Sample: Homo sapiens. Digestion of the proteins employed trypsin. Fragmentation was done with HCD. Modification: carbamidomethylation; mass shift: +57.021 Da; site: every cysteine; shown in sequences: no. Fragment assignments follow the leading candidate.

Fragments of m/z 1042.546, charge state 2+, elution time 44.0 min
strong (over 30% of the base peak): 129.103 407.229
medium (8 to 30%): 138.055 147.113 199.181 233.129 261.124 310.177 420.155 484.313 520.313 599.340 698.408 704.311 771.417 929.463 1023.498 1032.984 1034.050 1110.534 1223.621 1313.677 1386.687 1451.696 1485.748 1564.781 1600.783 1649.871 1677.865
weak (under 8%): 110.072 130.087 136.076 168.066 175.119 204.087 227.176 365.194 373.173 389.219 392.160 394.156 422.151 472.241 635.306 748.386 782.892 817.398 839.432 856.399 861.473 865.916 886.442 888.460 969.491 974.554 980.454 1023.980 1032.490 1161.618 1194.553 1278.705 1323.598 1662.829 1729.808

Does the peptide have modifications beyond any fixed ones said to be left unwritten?
None to report.

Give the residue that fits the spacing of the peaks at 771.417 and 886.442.
gap=115.025; residue=aspartate (D); residue mass=115.027

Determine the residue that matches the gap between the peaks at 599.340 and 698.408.
Measured gap 99.068 versus residue mass 99.068: a match to valine (V).

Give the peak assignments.
- immonium H, 110.072
- y1-18, 129.103
- y1-17, 130.087
- immonium Y, 136.076
- y1, 147.113
- a2, 199.181
- b2, 227.176
- int. PY-28, 233.129
- int. PY, 261.124
- y2, 310.177
- int. HNI, 365.194
- int. KED, 373.173
- y3-18, 389.219
- y3, 407.229
- int. KEDV, 472.241
- b4, 484.313
- y4, 520.313
- b5, 599.340
- b6, 698.408
- y6, 771.417
- b13^2, 782.892
- b14^2, 839.432
- y14-18^2, 856.399
- b7, 861.473
- y7, 886.442
- y15^2, 929.463
- b16^2, 969.491
- b8, 974.554
- y8, 1023.498
- y9, 1110.534
- y10, 1223.621
- b11, 1313.677
- y11, 1386.687
- y12, 1485.748
- b13, 1564.781
- y13, 1600.783
- a14, 1649.871
- b14, 1677.865
- y14, 1729.808

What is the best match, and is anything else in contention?
1) LIKEDVYLSHDHNIPYK (secure, 99%)

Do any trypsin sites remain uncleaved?
Total missed: 1 (after K3).